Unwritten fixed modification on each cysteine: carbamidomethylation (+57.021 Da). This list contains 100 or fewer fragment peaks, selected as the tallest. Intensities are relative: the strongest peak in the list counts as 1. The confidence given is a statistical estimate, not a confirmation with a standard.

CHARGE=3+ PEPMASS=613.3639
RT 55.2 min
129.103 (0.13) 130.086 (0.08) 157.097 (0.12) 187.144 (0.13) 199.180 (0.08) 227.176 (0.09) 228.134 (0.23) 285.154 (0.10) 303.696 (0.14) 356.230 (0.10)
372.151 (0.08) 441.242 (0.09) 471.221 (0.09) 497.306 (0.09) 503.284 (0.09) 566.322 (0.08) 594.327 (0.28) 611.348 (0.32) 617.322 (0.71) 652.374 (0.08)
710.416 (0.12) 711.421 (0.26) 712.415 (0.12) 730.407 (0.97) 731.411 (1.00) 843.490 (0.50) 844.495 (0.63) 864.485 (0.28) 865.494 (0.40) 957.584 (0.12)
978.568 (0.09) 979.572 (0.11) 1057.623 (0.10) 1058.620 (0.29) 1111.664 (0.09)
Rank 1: VGLGGLNVATIILNEQVK (99%)
Mods: none
Monoisotopic mass: 1837.0673 Da
Share of listed intensity explained: 56%
Cleavages seen: 9 of 17
From protein: Secreted protein (RAM_03835, A0A9R0NRF1)
Protein positions: 162-179
Taxon: Amycolatopsis mediterranei
Precursor neutral mass: 1837.070 Da
Residues the ladder does not order: V1-G2, L3-L6, T10-I11, E15-K18
Annotated peaks: 503.284 y4, 617.322 y5 +N, 730.407 y6 +L, 843.490 y7 +I, 1057.623 y9 +TI, 157.097 b2 +VG, 497.306 b6, 611.348 b7 +N, 710.416 b8 +V, 130.086 y1-NH3, 356.230 y3-H2O, 594.327 b7-NH3, 864.485 b10-H2O, 129.103 a2, 199.180 internal II-CO, 227.176 internal II, 228.134 internal LN, 285.154 internal GLN, 372.151 internal NEQ, 471.221 internal NEQV

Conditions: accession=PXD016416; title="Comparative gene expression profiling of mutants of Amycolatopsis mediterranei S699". Organism(s): Amycolatopsis mediterranei S699. Proteins were cut into peptides with trypsin. Source instrument: Q Exactive.